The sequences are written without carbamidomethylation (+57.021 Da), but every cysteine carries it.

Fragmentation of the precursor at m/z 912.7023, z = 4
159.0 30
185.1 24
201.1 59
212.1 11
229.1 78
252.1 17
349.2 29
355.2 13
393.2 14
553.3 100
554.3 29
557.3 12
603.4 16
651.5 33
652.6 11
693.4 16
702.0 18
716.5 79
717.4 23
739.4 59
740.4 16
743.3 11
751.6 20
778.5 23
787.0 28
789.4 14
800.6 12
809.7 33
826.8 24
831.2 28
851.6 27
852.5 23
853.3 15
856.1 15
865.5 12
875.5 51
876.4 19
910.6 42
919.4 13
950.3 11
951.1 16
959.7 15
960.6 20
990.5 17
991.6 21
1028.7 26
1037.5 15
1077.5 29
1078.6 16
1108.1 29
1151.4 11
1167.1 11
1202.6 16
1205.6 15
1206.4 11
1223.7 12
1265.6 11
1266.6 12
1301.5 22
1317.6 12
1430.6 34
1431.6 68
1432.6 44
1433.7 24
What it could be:
1) DLVPNHLSYYLYNHVAMWPEQSDK(+8)WPTAVR(+10) (firm)
Mods: a heavy SILAC label on K24 and a heavy SILAC label on R30 | Precursor mass error: +0.4 ppm | Bond coverage: 19 of 29 | From protein: Leucine--tRNA ligase, cytoplasmic (LARS1, Q9P2J5) | Position in protein: 676-705 | Protein's organism: Homo sapiens | Measured neutral mass: 3646.780 Da
Explained peaks: 185.1 [y1 +R(+10)], 355.2 [y3 +AV], 553.3 [y5 +PT], 739.4 [y6 +W], 875.5 [y7 +K(+8)], 990.5 [y8 +D], 1077.5 [y9 +S], 1205.6 [y10 +Q], 603.4 [y10²⁺], 1431.6 [y12 +PE], 716.5 [y12²⁺], 910.6 [y15²⁺ +AMW], 1028.7 [y17²⁺ +HV], 1167.1 [y19²⁺ +YN], 778.5 [y19³⁺], 1223.7 [y20²⁺ +L], 1430.6 [y23²⁺ +SYY], 991.6 [y24³⁺ +L], 1037.5 [y25³⁺ +H], 229.1 [b2 +DL], 789.4 [b7], 1202.6 [b10 +SYY], 865.5 [b14²⁺], 950.3 [b16²⁺ +VA], 201.1 [a2], 159.0 [imm W], 554.3 [y5 iso1], 740.4 [y6 iso1], 1078.6 [y9 iso1], 1206.4 [y10 iso1], 1432.6 [y12 iso1]

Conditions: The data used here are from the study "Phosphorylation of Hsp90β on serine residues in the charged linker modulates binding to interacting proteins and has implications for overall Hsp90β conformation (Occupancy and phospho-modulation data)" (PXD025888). This sample is of Homo sapiens origin. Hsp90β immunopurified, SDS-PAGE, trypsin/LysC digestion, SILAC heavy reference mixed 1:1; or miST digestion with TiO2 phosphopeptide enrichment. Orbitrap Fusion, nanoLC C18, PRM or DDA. Instrument = Orbitrap Fusion. Fragment tolerance: 0.5 m/z.